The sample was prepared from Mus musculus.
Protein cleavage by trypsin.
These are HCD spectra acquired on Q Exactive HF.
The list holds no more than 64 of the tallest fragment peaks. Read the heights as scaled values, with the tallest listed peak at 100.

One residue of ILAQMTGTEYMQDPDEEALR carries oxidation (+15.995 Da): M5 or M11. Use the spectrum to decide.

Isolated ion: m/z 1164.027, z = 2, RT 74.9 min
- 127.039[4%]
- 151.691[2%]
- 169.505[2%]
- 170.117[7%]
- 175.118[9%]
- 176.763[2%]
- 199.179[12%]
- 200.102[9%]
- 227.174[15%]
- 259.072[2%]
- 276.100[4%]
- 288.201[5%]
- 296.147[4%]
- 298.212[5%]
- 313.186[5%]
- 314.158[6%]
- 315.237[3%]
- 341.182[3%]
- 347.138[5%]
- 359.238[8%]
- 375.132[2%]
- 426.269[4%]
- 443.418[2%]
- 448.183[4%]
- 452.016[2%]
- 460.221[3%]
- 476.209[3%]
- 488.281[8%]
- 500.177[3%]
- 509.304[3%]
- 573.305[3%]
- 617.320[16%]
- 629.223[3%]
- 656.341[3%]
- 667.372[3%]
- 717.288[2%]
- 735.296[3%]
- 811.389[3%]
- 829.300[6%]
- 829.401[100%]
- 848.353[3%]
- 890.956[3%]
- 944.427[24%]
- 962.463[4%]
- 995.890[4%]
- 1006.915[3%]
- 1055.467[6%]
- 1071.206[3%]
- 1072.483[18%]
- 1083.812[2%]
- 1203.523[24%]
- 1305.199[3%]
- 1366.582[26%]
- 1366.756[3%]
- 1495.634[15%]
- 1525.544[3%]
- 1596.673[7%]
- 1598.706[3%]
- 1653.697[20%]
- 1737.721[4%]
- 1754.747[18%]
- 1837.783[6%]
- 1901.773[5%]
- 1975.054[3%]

There is a fit between y10 at 1203.523, y14 at 1653.697 and y15 at 1754.747 and M5, and none between y10 at 1203.523, y14 at 1653.697 and y15 at 1754.747 and M11. M5 is the site: ILAQM[Oxidation]TGTEYMQDPDEEALR.

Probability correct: 99%
Fragment assignments:
m/z 175.118: y1
m/z 199.179: a2
m/z 200.102: int AQ
m/z 227.174: b2
m/z 276.100: int QM[Oxidation]
m/z 288.201: y2
m/z 298.212: b3
m/z 313.186: int LAQ
m/z 347.138: int AQM[Oxidation]
m/z 359.238: y3
m/z 375.132: int MQD
m/z 426.269: b4
m/z 448.183: int AQM[Oxidation]T
m/z 460.221: int LAQM[Oxidation]
m/z 488.281: y4
m/z 509.304: b5-CH4SO
m/z 573.305: b5
m/z 617.320: y5
m/z 656.341: b6-H2O
m/z 667.372: b7-CH4SO
m/z 811.389: y7-H2O
m/z 829.401: y7
m/z 944.427: y8
m/z 1006.915: y17-NH3^2
m/z 1055.467: y9-NH3
m/z 1072.483: y9
m/z 1203.523: y10
m/z 1366.582: y11
m/z 1495.634: y12
m/z 1596.673: y13
m/z 1653.697: y14
m/z 1737.721: y15-NH3
m/z 1754.747: y15
m/z 1837.783: y16-CH4SO
m/z 1901.773: y16